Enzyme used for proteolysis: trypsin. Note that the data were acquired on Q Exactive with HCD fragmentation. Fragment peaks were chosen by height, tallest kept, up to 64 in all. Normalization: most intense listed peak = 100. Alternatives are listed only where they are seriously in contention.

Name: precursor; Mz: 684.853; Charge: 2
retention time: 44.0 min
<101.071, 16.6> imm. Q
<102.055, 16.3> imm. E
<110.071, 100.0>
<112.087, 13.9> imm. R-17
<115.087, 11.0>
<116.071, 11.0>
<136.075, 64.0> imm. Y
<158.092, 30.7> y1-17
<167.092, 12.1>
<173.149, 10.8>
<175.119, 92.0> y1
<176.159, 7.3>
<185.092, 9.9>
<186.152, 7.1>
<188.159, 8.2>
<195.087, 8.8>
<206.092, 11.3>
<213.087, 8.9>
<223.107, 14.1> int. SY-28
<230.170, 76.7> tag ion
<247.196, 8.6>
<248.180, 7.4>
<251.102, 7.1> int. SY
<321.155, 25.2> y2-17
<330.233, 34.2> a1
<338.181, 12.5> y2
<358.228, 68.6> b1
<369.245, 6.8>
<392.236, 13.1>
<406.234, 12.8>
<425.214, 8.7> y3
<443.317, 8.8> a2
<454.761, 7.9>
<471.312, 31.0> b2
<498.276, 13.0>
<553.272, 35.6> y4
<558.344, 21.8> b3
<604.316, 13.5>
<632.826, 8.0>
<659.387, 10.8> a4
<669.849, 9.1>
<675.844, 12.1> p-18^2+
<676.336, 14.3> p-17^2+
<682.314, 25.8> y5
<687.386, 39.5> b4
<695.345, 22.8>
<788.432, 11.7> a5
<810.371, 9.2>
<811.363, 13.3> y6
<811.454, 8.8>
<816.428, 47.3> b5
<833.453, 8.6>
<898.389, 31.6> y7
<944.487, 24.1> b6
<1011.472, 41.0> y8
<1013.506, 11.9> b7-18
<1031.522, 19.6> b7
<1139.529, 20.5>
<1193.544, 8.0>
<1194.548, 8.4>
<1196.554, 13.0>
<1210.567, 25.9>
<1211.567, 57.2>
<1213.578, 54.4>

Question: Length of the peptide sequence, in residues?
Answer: Peptide length = 9 residues.

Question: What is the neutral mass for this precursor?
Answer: The calculation (m/z − 1.00728) × 2 returns 1367.691 Da.

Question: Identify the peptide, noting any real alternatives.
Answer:
1. [+229.1629]-QLSEEQSYR - near certain, 99%